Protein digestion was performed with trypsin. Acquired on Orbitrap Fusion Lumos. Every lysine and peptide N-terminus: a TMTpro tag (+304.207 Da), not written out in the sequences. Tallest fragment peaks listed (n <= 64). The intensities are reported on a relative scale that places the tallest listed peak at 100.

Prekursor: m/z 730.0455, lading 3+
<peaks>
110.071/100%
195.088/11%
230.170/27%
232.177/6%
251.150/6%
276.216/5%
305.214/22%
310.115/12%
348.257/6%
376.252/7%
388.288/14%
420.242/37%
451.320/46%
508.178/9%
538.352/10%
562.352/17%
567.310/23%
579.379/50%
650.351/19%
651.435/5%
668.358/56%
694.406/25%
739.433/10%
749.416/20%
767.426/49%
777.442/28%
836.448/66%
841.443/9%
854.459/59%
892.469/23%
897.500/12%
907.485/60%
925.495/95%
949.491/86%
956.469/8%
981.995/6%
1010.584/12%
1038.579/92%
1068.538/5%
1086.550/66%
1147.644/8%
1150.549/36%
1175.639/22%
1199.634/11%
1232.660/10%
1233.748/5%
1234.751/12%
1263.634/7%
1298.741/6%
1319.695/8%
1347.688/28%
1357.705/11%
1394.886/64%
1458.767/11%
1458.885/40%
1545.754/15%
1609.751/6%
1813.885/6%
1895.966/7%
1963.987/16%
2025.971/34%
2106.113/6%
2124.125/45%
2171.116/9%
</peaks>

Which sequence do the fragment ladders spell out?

Precursor: m/z 730.0455; charge: 3+; neutral mass: 2187.115 Da.

The y series goes from the C-terminus, and its starting value is water plus a proton (19.018):
y1 451.320: +432.302 = K(+304.21)
y2 579.379: +128.059 = Q
y3 694.406: +115.027 = D
y4 841.443: +147.037 = M(+15.99)
y5 956.469: +115.026 = D
y7 1150.549: +194.080 = a mass that would fit G + H
y8 1263.634: +113.085 = L/I
Gap from the last y ion to MH+: 924.49 = a stretch of undetermined residues

Reading from the N-terminal end, the b series starts at a proton (1.007):
b1 420.242: +419.235 = D with the terminal +304.21
b2 567.310: +147.068 = F
b3 668.358: +101.048 = T
b4 767.426: +99.068 = V
b5 854.459: +87.033 = S
b6 925.495: +71.036 = A
b7 1038.579: +113.084 = L/I
b8 1175.639: +137.060 = H
b9 1232.660: +57.021 = G
b10 1347.688: +115.028 = D
b12 1609.751: +262.063 = a mass that would fit D + M(+15.99), or M + M
How far from the last b ion to MH+ minus water? 560.36 = a mass that would fit K(+304.21) + Q

Matched peptide: DFTVSALHGDM(+15.99)DQK. Calculated mass: 2187.113 Da. These steps cannot tell L from I.

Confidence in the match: 0.99
Fragment assignments: {"451.320": "y1+", "579.379": "y2+", "694.406": "y3+", "841.443": "y4+", "956.469": "y5+", "1150.549": "y7+", "1263.634": "y8+", "420.242": "b1+", "567.310": "b2+", "668.358": "b3+", "767.426": "b4+", "854.459": "b5+", "925.495": "b6+", "1038.579": "b7+", "1175.639": "b8+", "1232.660": "b9+", "1347.688": "b10+", "1609.751": "b12+", "562.352": "y2-NH3+", "777.442": "y4-CH4SO+", "892.469": "y5-CH4SO+", "949.491": "y6-CH4SO+", "1086.550": "y7-CH4SO+", "1199.634": "y8-CH4SO+", "1357.705": "y10-CH4SO+", "650.351": "b3-H2O+", "749.416": "b4-H2O+", "836.448": "b5-H2O+", "907.485": "b6-H2O+", "1545.754": "b12-CH4SO+", "739.433": "a4+", "897.500": "a6+", "1010.584": "a7+", "1147.644": "a8+", "1319.695": "a10+", "195.088": "int HG", "251.150": "int LH", "310.115": "int HGD", "110.071": "imm(H)", "305.214": "cleaved tag"}